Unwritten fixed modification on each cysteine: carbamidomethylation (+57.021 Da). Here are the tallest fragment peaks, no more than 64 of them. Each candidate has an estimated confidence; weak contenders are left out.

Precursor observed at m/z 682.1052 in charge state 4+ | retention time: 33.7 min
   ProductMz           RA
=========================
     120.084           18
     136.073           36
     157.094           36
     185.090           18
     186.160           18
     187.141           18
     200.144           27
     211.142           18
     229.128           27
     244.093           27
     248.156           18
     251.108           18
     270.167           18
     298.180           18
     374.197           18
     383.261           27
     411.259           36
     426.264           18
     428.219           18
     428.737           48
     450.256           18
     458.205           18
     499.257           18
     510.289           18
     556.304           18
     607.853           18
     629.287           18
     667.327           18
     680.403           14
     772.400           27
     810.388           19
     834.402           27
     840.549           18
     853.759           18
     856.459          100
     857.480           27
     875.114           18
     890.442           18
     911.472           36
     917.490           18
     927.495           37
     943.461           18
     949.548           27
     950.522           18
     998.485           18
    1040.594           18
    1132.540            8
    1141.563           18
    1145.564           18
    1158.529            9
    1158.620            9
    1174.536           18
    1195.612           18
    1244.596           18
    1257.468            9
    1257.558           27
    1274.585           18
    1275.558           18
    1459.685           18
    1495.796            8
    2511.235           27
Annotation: 499.257: y4; 856.459: y7 +PFL; 428.737: y7++; 927.495: y8 +A; 1040.594: y9 +I; 772.400: y20+++; 185.090: b2 +SP; 298.180: b3 +I; 411.259: b4 +L; 998.485: y17-H2O++; 834.402: b15-H2O++; 136.073: Y immonium
Hits:
1) SPILPGFTEHYVNETIAPFLSQHK, probability 0.90
Elemental formula: C127H189N31O36
Calculated mass: 2724.3912 Da
Mass error: +0.2 ppm
Intensity explained: 30%
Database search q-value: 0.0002
Observed mass: 2724.392 Da
Order not fixed by the main ion series: S1-P2, P5-T15, P18-L20, S21-K24

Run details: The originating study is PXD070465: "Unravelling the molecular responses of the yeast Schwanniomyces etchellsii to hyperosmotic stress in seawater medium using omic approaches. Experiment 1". Sample details: organism: Schwanniomyces etchellsii; strain: CECT 11406; material: yeast cells. Proteins were cut into peptides with trypsin. Acquisition was done on TripleTOF 6600+.